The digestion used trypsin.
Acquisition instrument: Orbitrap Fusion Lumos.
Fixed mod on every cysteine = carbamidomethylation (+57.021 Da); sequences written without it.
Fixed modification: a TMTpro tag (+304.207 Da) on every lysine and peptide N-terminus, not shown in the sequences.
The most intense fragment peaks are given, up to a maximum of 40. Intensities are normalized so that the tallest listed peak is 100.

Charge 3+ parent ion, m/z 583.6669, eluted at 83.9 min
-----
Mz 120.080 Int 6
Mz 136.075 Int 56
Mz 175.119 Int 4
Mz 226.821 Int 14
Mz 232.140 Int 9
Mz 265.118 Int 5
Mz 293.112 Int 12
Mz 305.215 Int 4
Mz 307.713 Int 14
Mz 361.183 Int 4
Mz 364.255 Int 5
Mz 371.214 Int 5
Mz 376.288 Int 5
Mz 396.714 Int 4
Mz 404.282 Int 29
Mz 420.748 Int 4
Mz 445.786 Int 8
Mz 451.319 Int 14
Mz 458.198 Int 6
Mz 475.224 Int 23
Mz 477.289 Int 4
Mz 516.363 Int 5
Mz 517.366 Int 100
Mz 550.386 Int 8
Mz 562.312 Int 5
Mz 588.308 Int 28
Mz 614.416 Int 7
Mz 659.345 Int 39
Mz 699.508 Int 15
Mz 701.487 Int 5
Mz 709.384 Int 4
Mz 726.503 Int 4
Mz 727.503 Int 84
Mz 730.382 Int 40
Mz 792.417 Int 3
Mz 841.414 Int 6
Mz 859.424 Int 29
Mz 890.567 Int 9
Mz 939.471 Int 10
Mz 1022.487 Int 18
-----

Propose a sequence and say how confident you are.
VLPLYEAALNEGR [99%]

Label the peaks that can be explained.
{"136.08": "immonium Y", "175.12": "y1", "232.14": "y2", "265.12": "internal YE-CO", "293.11": "internal YE", "305.22": "intact tag", "361.18": "y3", "376.29": "a1", "404.28": "b1", "458.20": "y4-NH3", "475.22": "y4", "517.37": "b2", "588.31": "y5", "614.42": "b3", "659.35": "y6", "699.51": "a4", "727.50": "b4", "730.38": "y7", "841.41": "y8-H2O", "859.42": "y8", "890.57": "b5", "1022.49": "y9"}

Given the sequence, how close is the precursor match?
Using the theoretical m/z of 583.6671, one obtains an error of -0.3 ppm.

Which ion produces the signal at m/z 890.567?
m/z: 890.567 | Ion: b5 | Description: the first 5 residues (VLPLY), charge 1+

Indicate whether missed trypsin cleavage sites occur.
None were missed.

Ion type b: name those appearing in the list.
b1, b2, b3, b4 and b5.